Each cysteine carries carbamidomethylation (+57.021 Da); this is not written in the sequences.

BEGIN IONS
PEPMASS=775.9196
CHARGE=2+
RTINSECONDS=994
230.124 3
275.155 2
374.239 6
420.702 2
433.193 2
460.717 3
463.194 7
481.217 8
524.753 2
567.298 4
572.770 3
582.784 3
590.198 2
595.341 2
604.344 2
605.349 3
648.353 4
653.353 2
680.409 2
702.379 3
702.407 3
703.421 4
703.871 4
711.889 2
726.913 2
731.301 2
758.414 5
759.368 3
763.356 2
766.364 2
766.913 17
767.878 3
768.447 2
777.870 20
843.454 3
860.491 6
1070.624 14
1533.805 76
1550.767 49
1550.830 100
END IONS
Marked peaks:
374.239 y3
481.217 b4
595.341 y11-H2O++
604.344 y11++
702.407 y6
711.889 y13++
766.913 prec-H2O++
843.454 y8-NH3
860.491 y8
1070.624 y10
1550.830 prec
Rank 1: QQSHPLSASQIQVK (confidence 90%)
Mods: none
Calculated mass: 1549.8213 Da
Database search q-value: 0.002
Source protein: Spectrin alpha chain, non-erythrocytic 1 (Sptan1, P16546)
Position in protein: 322-335
Organism: Mus musculus
Termini: one end was not made by the enzyme

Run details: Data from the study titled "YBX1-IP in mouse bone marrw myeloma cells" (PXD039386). Origin (species): Mus musculus. Recorded for this sample: material: bone marrow myeloma cells; treatment: immunoprecipitation with anti-YBX1 antibody; extract: YBX1 immunoprecipitate, in-gel trypsin digest. Proteins were proteolysed with trypsin. Mass spectrometer: Q Exactive HF. Fragmentation method: CID.